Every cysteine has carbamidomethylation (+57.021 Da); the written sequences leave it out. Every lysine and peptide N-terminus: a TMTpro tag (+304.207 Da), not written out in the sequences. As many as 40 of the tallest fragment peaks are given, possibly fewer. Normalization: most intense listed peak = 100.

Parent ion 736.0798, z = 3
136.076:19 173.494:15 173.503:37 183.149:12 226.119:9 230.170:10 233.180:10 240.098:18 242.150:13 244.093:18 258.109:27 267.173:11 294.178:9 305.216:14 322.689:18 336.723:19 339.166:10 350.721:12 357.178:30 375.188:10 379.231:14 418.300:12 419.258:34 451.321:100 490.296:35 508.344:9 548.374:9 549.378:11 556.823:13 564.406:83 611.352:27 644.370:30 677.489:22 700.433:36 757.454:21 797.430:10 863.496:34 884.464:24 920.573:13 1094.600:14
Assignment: NPQLLNQPISWCK (confident)
Elemental formula: C87[13C]14H162N22[15N]4O26S; Precursor error: -2.3 ppm; Cleavages seen: 8 of 12; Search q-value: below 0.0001; Protein's organism: Mus musculus; Residues the ladder does not order: P2-Q3, L5-Q7, P8-I9
Fragment annotation:
mz,ion
451.32,y_1
419.26,b_1
644.37,b_3
611.35,y_2
884.46,y_4
757.45,b_4
305.22,intact tag
1094.60,y_6
797.43,y_3

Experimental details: In terms of species, the sample is from Mus musculus. The proteins underwent trypsin digestion. How were the spectra acquired? On Orbitrap Fusion, using HCD.